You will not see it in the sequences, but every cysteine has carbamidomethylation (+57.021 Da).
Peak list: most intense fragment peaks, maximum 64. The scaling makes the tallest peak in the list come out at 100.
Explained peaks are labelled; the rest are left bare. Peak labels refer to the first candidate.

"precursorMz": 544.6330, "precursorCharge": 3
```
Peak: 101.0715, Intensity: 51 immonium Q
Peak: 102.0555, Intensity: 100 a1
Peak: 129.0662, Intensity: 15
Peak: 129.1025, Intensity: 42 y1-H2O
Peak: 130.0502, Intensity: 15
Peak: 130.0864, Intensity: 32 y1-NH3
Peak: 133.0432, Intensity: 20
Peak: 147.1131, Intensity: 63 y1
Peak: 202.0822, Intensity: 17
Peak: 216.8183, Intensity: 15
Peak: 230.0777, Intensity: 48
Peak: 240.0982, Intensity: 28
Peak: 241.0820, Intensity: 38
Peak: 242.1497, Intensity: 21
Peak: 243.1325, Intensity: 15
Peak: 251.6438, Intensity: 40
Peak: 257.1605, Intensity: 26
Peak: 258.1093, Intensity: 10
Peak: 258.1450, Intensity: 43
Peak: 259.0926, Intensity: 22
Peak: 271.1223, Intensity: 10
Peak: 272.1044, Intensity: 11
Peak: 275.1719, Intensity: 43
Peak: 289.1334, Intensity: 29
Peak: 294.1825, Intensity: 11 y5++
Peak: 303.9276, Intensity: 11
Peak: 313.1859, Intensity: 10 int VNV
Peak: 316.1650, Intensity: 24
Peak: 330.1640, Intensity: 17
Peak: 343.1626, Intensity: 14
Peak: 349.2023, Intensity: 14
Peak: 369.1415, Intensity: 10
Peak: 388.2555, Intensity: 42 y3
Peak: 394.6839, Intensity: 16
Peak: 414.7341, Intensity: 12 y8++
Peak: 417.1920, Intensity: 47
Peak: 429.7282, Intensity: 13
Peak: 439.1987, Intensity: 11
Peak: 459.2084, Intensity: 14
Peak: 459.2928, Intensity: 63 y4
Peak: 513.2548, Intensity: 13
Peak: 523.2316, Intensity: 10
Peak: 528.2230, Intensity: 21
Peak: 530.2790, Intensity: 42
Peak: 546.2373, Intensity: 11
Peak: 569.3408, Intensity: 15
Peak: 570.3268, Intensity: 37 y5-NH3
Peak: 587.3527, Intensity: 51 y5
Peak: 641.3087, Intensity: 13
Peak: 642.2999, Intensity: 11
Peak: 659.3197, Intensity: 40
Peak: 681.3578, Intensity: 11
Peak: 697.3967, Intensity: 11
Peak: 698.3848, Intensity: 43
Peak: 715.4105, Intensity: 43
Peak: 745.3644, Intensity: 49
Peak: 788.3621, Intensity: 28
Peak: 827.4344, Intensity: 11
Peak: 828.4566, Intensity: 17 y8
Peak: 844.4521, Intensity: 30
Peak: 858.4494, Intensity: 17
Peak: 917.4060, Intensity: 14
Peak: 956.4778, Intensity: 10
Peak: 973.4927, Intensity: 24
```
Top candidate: EHPKVNVPGSQAQLK, 0.50; EHPKVNVPGSQALQK, 0.40
Two adjacent residues could be the other way round.
Precursor neutral mass: 1630.877 Da

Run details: Sample source (organism): Mus musculus. Sample conditions: genotype: wild type; health: healthy. Cleaved with trypsin. Peptides were fragmented with HCD and the spectra were recorded on Q Exactive HF-X.